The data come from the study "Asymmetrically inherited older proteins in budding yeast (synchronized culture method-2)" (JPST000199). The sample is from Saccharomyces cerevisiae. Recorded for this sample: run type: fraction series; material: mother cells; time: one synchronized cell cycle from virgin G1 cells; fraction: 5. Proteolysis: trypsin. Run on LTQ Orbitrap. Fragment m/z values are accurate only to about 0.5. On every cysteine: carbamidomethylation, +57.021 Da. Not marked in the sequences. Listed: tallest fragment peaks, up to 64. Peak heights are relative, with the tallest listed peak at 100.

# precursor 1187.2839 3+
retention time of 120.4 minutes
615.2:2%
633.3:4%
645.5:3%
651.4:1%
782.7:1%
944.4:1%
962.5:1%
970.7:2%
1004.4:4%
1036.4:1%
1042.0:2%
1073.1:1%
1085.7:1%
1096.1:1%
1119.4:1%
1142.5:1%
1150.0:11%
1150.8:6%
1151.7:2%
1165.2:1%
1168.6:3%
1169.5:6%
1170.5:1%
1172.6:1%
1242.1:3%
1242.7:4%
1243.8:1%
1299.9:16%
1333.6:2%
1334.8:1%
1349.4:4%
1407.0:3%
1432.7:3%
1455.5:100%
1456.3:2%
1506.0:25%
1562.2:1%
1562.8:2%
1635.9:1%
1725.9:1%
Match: VSSYLTPDVDIAPISQGAEAIVFTTTTHPYLPR
Confidence: fairly high, 90%
Modified residues: none
Theoretical neutral mass: 3558.8246 Da
Precursor error: +1.5 ppm
Backbone bonds with an ion: 10 of 32
Organism: Saccharomyces cerevisiae
Order not shown by the fragments: V1-Y4, I11-A12, P13-I21, V22-H28, P29-R33
Ion assignments: 633.3 is b6-H2O | 645.5 is y5 | 651.4 is b6 | 962.5 is b9 | 1004.4 is y28(3+) | 1150.0 is y21(2+) | 1168.6 is y10-H2O | 1169.5 is y10-NH3 | 1170.5 is y10-NH3 iso1 | 1242.1 is y23(2+) | 1299.9 is y24(2+) | 1349.4 is y25(2+) | 1407.0 is y26(2+) | 1432.7 is y12 | 1455.5 is y27(2+) | 1506.0 is y28(2+) | 1562.8 is y29(2+)